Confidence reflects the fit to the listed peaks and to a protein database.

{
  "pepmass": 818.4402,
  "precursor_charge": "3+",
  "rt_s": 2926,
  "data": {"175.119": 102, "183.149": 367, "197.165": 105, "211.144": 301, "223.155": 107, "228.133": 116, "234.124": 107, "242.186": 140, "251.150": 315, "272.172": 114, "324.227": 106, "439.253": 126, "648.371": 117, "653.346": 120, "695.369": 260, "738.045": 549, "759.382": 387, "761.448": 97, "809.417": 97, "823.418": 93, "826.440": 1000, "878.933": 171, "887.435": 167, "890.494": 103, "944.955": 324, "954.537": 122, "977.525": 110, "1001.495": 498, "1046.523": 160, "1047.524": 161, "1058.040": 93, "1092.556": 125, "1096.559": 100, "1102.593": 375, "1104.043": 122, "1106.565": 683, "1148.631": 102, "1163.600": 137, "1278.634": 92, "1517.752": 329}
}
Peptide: KIPIIDQQPDTSYKPEGTAVPR
How sure: 0.99
PTMs: none; Chemical formula: C109H177N29O35; Monoisotopic mass: 2452.2962 Da; Bond coverage: 12 of 21; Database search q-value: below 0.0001; Precursor neutral mass: 2452.299 Da
Peaks accounted for: y1 (175.119); int(IP-CO) (183.149); int(IP) (211.144); b2 (242.186); y2 (272.172); int(IPI) (324.227); int(PIID) (439.253); y12^2 (653.346); int(PIIDQQ) (695.369); y20^3 (738.045); y14^2 (759.382); y8-NH3 (809.417); y15^2 (823.418); y8 (826.440); y16-NH3^2 (878.933); y16^2 (887.435); y17^2 (944.955); y9 (954.537); y18^2 (1001.495); y19^2 (1058.040); y20^2 (1106.565); b10 (1148.631); y14 (1517.752)

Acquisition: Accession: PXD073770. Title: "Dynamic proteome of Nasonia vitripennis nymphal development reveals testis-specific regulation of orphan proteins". Organism(s): Nasonia vitripennis. Digestion enzyme: trypsin. MS used: Q Exactive HF.